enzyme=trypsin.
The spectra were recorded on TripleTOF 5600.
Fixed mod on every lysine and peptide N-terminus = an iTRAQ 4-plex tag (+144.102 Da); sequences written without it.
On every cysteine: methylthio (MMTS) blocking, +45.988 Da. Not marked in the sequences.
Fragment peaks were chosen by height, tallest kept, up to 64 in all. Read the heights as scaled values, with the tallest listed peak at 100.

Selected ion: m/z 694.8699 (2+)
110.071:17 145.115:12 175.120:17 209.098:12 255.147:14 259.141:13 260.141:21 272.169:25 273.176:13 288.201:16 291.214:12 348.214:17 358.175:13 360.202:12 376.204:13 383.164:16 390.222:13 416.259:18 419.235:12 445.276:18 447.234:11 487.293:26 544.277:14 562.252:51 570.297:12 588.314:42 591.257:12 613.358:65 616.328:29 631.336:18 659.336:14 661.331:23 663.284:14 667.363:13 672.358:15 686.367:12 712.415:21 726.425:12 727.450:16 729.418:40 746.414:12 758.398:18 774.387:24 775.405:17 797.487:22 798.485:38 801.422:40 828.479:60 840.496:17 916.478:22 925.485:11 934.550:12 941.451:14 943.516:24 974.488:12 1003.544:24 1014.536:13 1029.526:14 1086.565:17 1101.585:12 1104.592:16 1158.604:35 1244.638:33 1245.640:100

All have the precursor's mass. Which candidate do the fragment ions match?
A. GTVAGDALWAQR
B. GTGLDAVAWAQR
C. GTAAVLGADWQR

Option: B; peptide: GTGLDAVAWAQR.

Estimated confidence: almost certain
Explained peaks:
y1 175.120
b3 360.202
b5-18 570.297
b5 588.314
y5 631.336
b6 659.336
precursor-17^2 686.367
y7 801.422
y8 916.478
b10 1086.565